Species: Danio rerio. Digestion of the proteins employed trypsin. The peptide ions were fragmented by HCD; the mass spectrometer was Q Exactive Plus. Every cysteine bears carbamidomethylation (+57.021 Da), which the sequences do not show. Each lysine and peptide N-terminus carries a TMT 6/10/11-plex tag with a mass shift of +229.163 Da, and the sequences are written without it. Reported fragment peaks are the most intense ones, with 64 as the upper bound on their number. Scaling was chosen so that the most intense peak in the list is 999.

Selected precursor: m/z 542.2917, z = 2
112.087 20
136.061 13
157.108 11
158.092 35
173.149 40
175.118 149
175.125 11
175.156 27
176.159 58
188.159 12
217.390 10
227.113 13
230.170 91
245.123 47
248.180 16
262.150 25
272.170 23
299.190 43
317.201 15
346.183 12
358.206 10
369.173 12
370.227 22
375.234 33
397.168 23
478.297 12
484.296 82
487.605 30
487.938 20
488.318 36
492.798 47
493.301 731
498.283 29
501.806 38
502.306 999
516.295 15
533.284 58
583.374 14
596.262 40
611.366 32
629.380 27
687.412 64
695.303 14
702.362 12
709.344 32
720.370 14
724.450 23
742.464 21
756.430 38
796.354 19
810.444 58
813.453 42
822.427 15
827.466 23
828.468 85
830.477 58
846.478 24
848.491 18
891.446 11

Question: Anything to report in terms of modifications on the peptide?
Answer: Yes (phosphorylation on S1).

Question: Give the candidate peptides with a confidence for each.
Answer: S[Phospho]AQLLSR 99%

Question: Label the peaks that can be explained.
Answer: prec-H3PO4²⁺ at 493.301 | y1 at 175.118 | cleaved tag at 230.170 | y6 at 687.412 | prec-H2O²⁺ at 533.284 | y2-NH3 at 245.123 | b3 at 596.262 | y4 at 488.318 | y1-NH3 at 158.092 | y3 at 375.234 | b4 at 709.344 | b4-H3PO4 at 611.366 | b3-H3PO4 at 498.283 | y2 at 262.150 | b1 at 397.168 | b5-H3PO4 at 724.450 | b2-H3PO4 at 370.227 | imm. R-NH3 at 112.087 | b5 at 822.427 | a1 at 369.173 | b6-H2O at 891.446 | y1-H2O at 157.108 | y3-NH3 at 358.206

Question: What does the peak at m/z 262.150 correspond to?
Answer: That peak, m/z 262.150, is y2: the last 2 residues (SR), charge 1+.

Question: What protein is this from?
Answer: Pyruvate kinase (pkmb, A0A8M2BA79), residues 492 to 498; the same sequence is also encoded elsewhere (other genes: 1).

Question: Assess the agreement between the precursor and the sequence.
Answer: The mass error is 0.0 ppm, as the calculated m/z is 542.2917.

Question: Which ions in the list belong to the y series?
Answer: y1, y2, y3, y4 and y6.